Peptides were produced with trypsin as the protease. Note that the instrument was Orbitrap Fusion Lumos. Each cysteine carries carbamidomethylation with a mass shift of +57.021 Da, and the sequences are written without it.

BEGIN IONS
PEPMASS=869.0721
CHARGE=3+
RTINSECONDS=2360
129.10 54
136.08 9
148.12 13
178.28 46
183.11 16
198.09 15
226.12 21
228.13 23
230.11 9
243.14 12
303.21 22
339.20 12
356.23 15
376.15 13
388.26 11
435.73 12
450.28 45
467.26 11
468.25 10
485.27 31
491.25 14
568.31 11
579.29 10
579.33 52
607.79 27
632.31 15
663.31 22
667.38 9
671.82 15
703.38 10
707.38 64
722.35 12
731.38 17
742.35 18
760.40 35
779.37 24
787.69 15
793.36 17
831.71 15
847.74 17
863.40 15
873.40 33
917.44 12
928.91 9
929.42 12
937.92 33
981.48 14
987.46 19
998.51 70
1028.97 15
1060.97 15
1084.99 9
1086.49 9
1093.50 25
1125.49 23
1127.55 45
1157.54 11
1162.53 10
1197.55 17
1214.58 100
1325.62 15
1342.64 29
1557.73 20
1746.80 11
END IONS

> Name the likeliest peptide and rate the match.
1) LNKEM(ox)VEGMGGTQSEQYQEFRK	very high

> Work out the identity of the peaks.
129.10 -> y1-H2O+; 136.08 -> Y immonium; 228.13 -> b2+; 230.11 -> int TQ; 243.14 -> int NK; 303.21 -> y2+; 339.20 -> b3-NH3+; 356.23 -> b3+; 376.15 -> int EM(ox)V; 435.73 -> y6++; 450.28 -> y3+; 467.26 -> b4-H2O+; 468.25 -> b4-NH3+; 485.27 -> b4+; 491.25 -> y7-NH3++; 568.31 -> b5-CH4SO+; 579.33 -> y4+; 607.79 -> y9++; 632.31 -> b5+; 663.31 -> y10-NH3++; 667.38 -> b6-CH4SO+; 671.82 -> y10++; 703.38 -> a6+; 707.38 -> y5+; 722.35 -> y11++; 731.38 -> b6+; 779.37 -> y13++; 793.36 -> y20+++; 847.74 -> p-CH4SO+++; 863.40 -> p-NH3+++; 873.40 -> y15++; 917.44 -> b8+; 928.91 -> y16-H2O++; 929.42 -> y16-NH3++; 937.92 -> y16++; 981.48 -> y7-NH3+; 987.46 -> y17++; 998.51 -> y7+; 1028.97 -> y18-CH4SO++; 1060.97 -> y18++; 1093.50 -> y19-CH4SO++; 1125.49 -> y19++; 1127.55 -> y8+; 1162.53 -> b11+; 1197.55 -> y9-NH3+; 1214.58 -> y9+; 1325.62 -> y10-NH3+; 1342.64 -> y10+; 1557.73 -> y13+